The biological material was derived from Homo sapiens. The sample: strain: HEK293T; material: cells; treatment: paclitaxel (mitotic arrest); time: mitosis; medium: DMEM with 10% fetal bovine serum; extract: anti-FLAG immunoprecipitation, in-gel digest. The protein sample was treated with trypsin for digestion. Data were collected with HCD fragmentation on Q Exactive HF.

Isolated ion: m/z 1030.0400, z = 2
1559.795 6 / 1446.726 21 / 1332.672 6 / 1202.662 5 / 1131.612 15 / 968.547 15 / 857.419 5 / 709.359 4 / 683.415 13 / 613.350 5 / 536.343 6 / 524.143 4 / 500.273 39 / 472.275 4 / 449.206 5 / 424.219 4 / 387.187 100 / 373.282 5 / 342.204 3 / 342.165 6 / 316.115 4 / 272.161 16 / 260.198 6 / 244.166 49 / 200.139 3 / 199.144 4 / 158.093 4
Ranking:
- (cam)-TLDLIDEAYGLDFYILK	favoured
Peak annotations: 260.198 is y2; 373.282 is y3; 536.343 is y4; 683.415 is y5; 968.547 is y8; 1131.612 is y9; 1202.662 is y10; 1446.726 is y12; 1559.795 is y13; 272.161 is b2; 387.187 is b3; 500.273 is b4; 613.350 is b5; 857.419 is b7; 244.166 is a2; 472.275 is a4; 316.115 is internal DEA; 342.204 is internal LDL; 449.206 is internal YGLD